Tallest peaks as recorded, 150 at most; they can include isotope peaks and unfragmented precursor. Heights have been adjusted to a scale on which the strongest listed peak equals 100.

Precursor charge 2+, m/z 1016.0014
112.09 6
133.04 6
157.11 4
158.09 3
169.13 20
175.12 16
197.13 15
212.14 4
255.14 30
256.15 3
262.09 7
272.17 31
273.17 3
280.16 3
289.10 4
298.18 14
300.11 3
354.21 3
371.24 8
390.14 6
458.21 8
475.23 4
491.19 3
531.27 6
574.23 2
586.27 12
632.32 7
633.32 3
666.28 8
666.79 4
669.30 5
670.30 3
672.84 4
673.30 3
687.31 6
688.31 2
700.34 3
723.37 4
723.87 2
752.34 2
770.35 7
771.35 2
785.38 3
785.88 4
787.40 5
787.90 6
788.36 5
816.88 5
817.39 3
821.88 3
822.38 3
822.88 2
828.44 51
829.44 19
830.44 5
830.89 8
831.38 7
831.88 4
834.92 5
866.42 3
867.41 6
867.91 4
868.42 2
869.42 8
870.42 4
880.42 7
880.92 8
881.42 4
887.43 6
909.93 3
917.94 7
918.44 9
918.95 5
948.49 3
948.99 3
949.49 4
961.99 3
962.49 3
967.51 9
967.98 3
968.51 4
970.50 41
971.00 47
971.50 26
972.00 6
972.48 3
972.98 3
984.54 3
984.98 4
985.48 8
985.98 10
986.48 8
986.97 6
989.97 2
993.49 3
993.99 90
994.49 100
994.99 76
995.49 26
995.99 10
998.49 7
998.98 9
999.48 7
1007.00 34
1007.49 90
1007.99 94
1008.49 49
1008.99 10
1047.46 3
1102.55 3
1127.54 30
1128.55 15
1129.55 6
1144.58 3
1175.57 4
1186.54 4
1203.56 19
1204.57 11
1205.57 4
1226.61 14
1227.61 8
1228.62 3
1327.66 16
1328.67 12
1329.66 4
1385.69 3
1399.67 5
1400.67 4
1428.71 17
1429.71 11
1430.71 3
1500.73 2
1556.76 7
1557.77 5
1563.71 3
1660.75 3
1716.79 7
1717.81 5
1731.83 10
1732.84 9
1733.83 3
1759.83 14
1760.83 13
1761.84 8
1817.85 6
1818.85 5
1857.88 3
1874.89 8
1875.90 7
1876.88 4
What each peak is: 175.12 y1 +R, 272.17 y2 +P, 371.24 y3 +V, 531.27 y4 +C(+57.02), 632.32 y5 +T, 828.44 y7 +PV, 984.54 y8 +R, 1144.58 y9 +C(+57.02), 672.84 y11^2 +TV, 723.37 y12^2 +T, 787.40 y13^2 +Q, 867.41 y14^2 +C(+57.02), 917.94 y15^2 +T, 197.13 b2 +PV, 298.18 b3 +T, 458.21 b4 +C(+57.02), 586.27 b5 +Q, 687.31 b6 +T, 788.36 b7 +T, 887.43 b8 +V, 1047.46 b9 +C(+57.02), 1203.56 b10 +R, 1399.67 b12 +PV, 700.34 b12^2, 1500.73 b13 +T, 1660.75 b14 +C(+57.02), 830.89 b14^2, 1759.83 b15 +V, 880.42 b15^2, 157.11 y1-H2O, 158.09 y1-NH3, 255.14 y2-NH3, 354.21 y3-NH3, 967.51 y8-NH3, 1127.54 y9-NH3, 1226.61 y10-NH3, 1327.66 y11-NH3, 1428.71 y12-NH3, 1556.76 y13-NH3, 1716.79 y14-NH3, 1817.85 y15-NH3, 280.16 b3-H2O, 669.30 b6-H2O, 770.35 b7-H2O, 869.42 b8-H2O, 1186.54 b10-NH3, 821.88 b14-H2O^2, 169.13 a2, 1731.83 a15, 1007.00 p-H2O^2, 1007.49 p-NH3^2, 262.09 internal TC(+57.02), 289.10 internal C(+57.02)Q, 390.14 internal TC(+57.02)Q, 491.19 internal TC(+57.02)QT, 112.09 immonium R-NH3, 133.04 immonium C(cam), 256.15 y2-NH3 13C, 273.17 y2 13C, 633.32 y5 13C, 670.30 b6-H2O 13C, 688.31 b6 13C, 723.87 y12^2 13C, 771.35 b7-H2O 13C, 787.90 y13^2 13C, 822.38 b14-H2O^2 13C, 822.88 b14-H2O^2 13C2, 829.44 y7 13C, 830.44 y7 13C2, 867.91 y14^2 13C, 868.42 y14^2 13C2, 870.42 b8-H2O 13C, 880.92 b15^2 13C, 881.42 b15^2 13C2, 918.44 y15^2 13C, 918.95 y15^2 13C2, 968.51 y8-NH3 13C, 1007.99 p-NH3^2 13C, 1008.49 p-NH3^2 13C2, 1008.99 p-NH3^2 13C3, 1128.55 y9-NH3 13C, 1129.55 y9-NH3 13C2, 1204.57 b10 13C, 1205.57 b10 13C2, 1227.61 y10-NH3 13C, 1228.62 y10-NH3 13C2, 1328.67 y11-NH3 13C, 1329.66 y11-NH3 13C2, 1400.67 b12 13C, 1429.71 y12-NH3 13C, 1430.71 y12-NH3 13C2, 1557.77 y13-NH3 13C, 1732.84 a15 13C, 1760.83 b15 13C, 1761.84 b15 13C2, 1818.85 y15-NH3 13C
Plausible peptides:
1. PVTC(+57.02)QTTVC(+57.02)RPVTC(+57.02)VPR: near certain
Mods: carbamidomethylation on C4, carbamidomethylation on C9 and carbamidomethylation on C14; Monoisotopic mass: 2029.9860 Da; Intensity explained: 62%; Cleavages seen: 14 of 16; Precursor neutral mass: 2029.988 Da

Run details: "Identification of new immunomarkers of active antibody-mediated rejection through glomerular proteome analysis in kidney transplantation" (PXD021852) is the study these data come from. The sample material stems from Homo sapiens. Digest: trypsin. Acquired on Orbitrap Fusion Lumos.